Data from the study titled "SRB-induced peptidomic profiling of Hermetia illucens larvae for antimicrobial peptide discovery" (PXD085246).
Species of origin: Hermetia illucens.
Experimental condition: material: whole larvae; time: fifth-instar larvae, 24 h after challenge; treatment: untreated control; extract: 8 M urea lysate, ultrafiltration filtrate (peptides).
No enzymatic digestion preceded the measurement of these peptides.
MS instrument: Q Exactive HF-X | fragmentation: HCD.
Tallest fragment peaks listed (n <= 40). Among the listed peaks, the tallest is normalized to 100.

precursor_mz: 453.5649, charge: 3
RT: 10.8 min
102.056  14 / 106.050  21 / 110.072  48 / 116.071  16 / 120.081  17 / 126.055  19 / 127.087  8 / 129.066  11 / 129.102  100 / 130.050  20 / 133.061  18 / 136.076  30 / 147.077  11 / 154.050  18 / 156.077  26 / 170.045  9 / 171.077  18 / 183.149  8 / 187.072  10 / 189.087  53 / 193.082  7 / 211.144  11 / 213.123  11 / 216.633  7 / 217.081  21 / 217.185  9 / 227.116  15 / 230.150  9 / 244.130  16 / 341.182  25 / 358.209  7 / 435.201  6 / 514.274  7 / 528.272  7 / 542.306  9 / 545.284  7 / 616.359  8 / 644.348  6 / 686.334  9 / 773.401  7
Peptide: SEGTKAVTKYTSS, fairly confident, 90%
Elemental formula: C57H95N15O23
Calculated mass: 1357.6725 Da
Mass error: +0.3 ppm
Bond coverage: 4 of 12
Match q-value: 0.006
Measured neutral mass: 1357.673 Da
Order taken from the database: S1-E2, G3-V7, T8-T11
Peak annotations: 102.056 imm(E) | 106.050 y1+ | 136.076 imm(Y) | 189.087 a2+ | 193.082 y2+ | 217.081 b2+ | 358.209 int GTKA | 686.334 y6+